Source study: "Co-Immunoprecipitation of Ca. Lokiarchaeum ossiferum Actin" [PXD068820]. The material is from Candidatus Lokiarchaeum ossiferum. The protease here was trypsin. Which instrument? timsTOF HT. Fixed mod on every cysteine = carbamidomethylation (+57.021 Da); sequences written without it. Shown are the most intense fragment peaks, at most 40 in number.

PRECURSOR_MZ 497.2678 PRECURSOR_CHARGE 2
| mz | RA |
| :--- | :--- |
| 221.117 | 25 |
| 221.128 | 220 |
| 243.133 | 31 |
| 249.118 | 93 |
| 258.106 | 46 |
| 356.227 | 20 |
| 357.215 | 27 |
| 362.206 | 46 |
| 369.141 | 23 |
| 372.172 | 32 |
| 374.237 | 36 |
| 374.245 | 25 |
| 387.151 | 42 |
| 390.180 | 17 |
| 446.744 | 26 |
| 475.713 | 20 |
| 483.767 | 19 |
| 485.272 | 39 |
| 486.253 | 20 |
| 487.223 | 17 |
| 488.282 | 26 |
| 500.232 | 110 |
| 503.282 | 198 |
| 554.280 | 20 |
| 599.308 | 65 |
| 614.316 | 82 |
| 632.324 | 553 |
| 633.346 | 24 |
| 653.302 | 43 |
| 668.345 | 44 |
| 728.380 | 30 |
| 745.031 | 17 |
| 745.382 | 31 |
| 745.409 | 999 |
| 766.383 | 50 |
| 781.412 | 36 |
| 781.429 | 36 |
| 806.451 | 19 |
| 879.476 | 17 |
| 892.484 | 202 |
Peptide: TFLEEQVK
How sure: confident
Competing matches: none in contention
Formula: C45H72N10O15 | Error: +3.2 ppm | Intensity explained: 80% | Protein: Isocitrate dehydrogenase (NADP(+)) (NEF87_000071, A0ABY6HMJ4) | Residues: 238-245
Explained peaks:
ion	m/z
a(2)	221.13
int LE	243.13
int EQ	258.11
y(3)-H2O	356.23
y(3)-NH3	357.22
b(3)	362.21
int EEQ-H2O	369.14
y(3)	374.24
int EEQ	387.15
y(7)++	446.74
y(4)-H2O	485.27
y(4)-NH3	486.25
int LEEQ	500.23
y(4)	503.28
y(5)-H2O	614.32
y(5)	632.32
y(6)-NH3	728.38
y(6)	745.41
y(7)	892.48